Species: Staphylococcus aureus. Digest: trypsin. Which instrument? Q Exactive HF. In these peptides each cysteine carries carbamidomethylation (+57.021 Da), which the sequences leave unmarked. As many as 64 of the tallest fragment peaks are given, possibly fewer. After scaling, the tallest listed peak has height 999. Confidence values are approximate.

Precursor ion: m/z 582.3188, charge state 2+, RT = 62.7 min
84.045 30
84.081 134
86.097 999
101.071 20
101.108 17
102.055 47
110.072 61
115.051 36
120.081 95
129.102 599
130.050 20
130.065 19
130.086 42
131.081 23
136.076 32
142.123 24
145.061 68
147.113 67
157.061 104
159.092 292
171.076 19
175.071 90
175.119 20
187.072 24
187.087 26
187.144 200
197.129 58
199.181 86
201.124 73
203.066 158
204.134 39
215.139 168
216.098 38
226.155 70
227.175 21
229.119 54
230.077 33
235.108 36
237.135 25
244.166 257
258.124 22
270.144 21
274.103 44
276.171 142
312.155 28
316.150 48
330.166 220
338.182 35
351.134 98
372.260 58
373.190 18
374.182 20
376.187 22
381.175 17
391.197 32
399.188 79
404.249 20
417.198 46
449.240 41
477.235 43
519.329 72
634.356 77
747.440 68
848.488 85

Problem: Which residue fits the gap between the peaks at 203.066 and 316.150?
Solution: The interval measures 113.084 and matches leucine or isoleucine (L/I), residue mass 113.084.

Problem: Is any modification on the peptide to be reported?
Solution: No reportable modification.

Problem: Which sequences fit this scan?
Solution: SDITIDFKPK
How sure: 99%

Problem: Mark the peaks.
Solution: 86.097: imm. L/I; 129.102: y1-H2O; 244.166: y2; 330.166: int(DIT); 187.144: int(IT-CO); 215.139: int(IT); 203.066: b2; 276.171: int(FK); 84.081: imm. K-NH3; 120.081: imm. F; 175.071: a2; 848.488: y7; 399.188: b4-H2O; 634.356: y5; 201.124: int(DI-CO); 519.329: y4; 226.155: y2-H2O; 747.440: y6; 147.113: y1; 372.260: y3; 197.129: int(IT-H2O); 229.119: int(DI); 316.150: b3; 417.198: b4; 477.235: int(TIDF); 130.086: y1-NH3; 391.197: int(DFK); 312.155: int(DIT-H2O); 376.187: int(IDF); 101.108: imm. K

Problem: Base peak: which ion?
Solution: The identity of the m/z 86.097 peak is imm. L/I: the immonium ion of leucine or isoleucine.

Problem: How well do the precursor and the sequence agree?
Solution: Error in ppm: -0.3 (calculated m/z 582.3190).

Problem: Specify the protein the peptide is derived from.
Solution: Uridine kinase (udk, P67410), residues 95 to 104.